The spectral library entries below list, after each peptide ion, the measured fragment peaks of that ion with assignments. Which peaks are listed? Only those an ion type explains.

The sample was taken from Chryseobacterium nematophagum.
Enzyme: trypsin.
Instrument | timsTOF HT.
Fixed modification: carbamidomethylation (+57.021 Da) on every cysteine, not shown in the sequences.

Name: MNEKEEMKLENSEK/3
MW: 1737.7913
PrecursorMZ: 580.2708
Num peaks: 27
477.226 5 y4
516.226 2 int(EKEE)
567.273 4 b9++
574.602 4 precursor-NH3+++
588.261 2 y5-H2O
606.272 16 y5
632.272 3 b5
701.356 2 y6-H2O
719.355 15 y6
733.321 2 a6
744.286 3 b6-NH3
761.314 10 b6
829.441 1 y7-H2O
847.453 12 y7
892.352 4 b7
978.496 10 y8
1089.526 2 y9-H2O
1107.536 5 y9
1218.570 3 y10-H2O
1236.578 9 y10
1364.678 17 y11
1475.704 6 y12-H2O
1493.713 22 y12
1574.677 4 b13-H2O
1590.731 11 y13-NH3
1607.759 35 y13
1738.800 100 precursor
How sure: high

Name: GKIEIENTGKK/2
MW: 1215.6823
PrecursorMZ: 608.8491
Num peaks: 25
281.197 7 b3-H2O
299.208 8 b3
332.229 4 y3
356.218 3 int(IEI)
428.250 10 b4
433.279 4 y4
513.339 8 a5
541.340 6 b5
547.318 14 y5
599.840 12 precursor-H2O++
652.358 2 b6-H2O
658.359 4 y6-H2O
670.371 3 b6
676.362 44 y6
771.433 4 y7-H2O
784.417 2 b7
789.447 64 y7
885.469 7 b8
900.477 11 y8-H2O
918.488 100 y8
942.480 2 b9
1013.566 2 y9-H2O
1031.577 84 y9
1070.573 3 b10
1159.678 12 y10
How sure: high